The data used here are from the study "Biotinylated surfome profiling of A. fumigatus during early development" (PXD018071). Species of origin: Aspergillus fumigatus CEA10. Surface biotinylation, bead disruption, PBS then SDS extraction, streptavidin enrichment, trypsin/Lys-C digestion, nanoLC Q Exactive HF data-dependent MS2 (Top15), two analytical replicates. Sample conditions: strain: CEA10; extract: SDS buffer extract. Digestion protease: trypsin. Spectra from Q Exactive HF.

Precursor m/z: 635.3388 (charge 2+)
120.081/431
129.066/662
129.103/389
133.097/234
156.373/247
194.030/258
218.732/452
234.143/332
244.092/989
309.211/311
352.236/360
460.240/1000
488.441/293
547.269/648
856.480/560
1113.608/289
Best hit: GADLGPVISPESK
Conf.: 99%
Not ruled out: -
Formula: C55H92N14O20
Theoretical neutral mass: 1268.6612 Da
Mass error: +1.4 ppm
Bonds covered: 6 of 12
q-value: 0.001
Order not shown by the fragments: G1-A2, L4-G5, P6-I8, P10-E11, S12-K13
Peak identities: 460.240 is y4 | 244.092 is b3 | 129.066 is b2 | 547.269 is y5 | 856.480 is y8 | 129.103 is y1-H2O | 234.143 is y2